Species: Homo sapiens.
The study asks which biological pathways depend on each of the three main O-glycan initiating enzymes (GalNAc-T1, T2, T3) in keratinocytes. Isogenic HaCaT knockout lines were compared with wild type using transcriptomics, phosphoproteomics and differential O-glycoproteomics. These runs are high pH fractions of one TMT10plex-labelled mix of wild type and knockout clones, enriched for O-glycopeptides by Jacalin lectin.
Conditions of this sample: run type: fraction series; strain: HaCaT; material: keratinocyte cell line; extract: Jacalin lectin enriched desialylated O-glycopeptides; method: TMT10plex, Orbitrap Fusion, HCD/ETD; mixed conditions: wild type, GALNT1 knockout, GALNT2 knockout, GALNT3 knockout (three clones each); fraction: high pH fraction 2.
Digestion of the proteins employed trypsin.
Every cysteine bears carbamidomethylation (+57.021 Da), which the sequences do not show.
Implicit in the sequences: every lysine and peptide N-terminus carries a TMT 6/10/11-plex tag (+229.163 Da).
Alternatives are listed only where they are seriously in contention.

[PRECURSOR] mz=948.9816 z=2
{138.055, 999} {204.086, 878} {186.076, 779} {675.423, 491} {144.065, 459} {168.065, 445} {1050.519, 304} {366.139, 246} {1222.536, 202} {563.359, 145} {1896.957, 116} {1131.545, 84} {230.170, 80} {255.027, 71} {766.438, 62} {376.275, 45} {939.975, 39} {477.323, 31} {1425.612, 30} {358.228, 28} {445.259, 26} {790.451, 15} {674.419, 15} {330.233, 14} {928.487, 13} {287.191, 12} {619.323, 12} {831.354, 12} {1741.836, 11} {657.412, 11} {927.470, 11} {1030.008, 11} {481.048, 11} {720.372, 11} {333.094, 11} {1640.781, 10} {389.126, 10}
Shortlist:
  GASSSTNDASDPTTK: 0.99
Chemical formula: C71[13C]8H131N19[15N]2O32
Precursor mass error: +0.4 ppm
Matched intensity: 20%
Backbone bonds with an ion: 9 of 14
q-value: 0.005
Source protein: Carboxypeptidase D (CPD, O75976)
Protein positions: 886-900
Organism: Homo sapiens
Order taken from the database: N7-S10, P12-T13
Marked peaks: 376.275 y1+ +K; 477.323 y2+ +T; 675.423 y4+ +PT; 790.451 y5+ +D; 287.191 b1+ +G; 358.228 b2+ +A; 445.259 b3+ +S; 619.323 b5+ +SS; 720.372 b6+ +T; 1222.536 b11+; 657.412 y4-H2O+; 330.233 a2+; 939.975 parent-H2O++; 1896.957 parent+; 230.170 tag ion